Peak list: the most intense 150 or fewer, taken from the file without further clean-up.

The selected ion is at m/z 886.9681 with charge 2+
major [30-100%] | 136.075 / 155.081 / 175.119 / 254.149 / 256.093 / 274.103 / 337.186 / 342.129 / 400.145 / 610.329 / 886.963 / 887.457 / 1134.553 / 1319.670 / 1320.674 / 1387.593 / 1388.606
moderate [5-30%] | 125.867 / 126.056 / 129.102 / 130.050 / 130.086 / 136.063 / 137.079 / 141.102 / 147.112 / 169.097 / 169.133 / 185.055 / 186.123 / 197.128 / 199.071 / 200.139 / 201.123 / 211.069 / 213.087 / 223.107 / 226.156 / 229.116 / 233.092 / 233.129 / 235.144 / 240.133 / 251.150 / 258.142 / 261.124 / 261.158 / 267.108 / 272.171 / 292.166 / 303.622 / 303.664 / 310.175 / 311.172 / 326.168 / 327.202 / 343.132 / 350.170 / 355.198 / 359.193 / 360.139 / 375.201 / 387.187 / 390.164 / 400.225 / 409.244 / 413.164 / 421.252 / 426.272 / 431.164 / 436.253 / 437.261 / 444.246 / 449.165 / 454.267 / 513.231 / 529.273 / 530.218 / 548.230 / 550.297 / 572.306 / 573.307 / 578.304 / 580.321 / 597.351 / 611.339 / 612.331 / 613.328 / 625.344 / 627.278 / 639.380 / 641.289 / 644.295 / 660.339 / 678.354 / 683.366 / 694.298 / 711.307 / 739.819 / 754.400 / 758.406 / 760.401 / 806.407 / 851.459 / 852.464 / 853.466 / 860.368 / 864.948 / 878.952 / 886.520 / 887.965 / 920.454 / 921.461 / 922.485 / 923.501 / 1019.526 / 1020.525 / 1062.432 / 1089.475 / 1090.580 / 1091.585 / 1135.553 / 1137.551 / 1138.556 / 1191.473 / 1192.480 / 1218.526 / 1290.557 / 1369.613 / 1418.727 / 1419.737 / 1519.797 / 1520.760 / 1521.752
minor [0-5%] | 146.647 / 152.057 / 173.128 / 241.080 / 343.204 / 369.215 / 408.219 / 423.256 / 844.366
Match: PGVTVK(cam)DVNQQEFVR
Conf.: high
Formula: C77H125N23O25
Calculated mass: 1771.9217 Da
Mass error: -0.0 ppm
Share of listed intensity explained: 33%
From protein: Small ribosomal subunit protein eS19 (RPS19, P39019)
Protein's organism: Homo sapiens
Observed mass: 1771.922 Da
Stretches of unproven order: P1-G2, F13-V14
Assigned peaks: 175.119: y1+, 421.252: y3+, 550.297: y4+, 678.354: y5+, 806.407: y6+, 920.454: y7+, 1019.526: y8+, 1134.553: y9+, 1319.670: y10+, 660.339: y10++, 1418.727: y11+, 1519.797: y12+, 760.401: y12++, 155.081: b2+, 254.149: b3+, 355.198: b4+, 454.267: b5+, 639.380: b6+, 754.400: b7+, 853.466: b8+, 612.331: b11++, 337.186: b4-H2O+, 436.253: b5-H2O+, 226.156: a3+, 327.202: a4+, 426.272: a5+, 886.963: prec++, 240.133: int. GVT-H2O, 258.142: int. GVT, 921.461: y7+ 13C, 1020.525: y8+ 13C, 1135.553: y9+ 13C, 1320.674: y10+ 13C, 1419.737: y11+ 13C

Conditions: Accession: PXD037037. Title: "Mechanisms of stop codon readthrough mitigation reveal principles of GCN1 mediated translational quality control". Species listed for the study: Caenorhabditis elegans and Homo sapiens. Digestion enzyme: trypsin. Spectra were acquired by HCD fragmentation; the instrument was Q Exactive HF.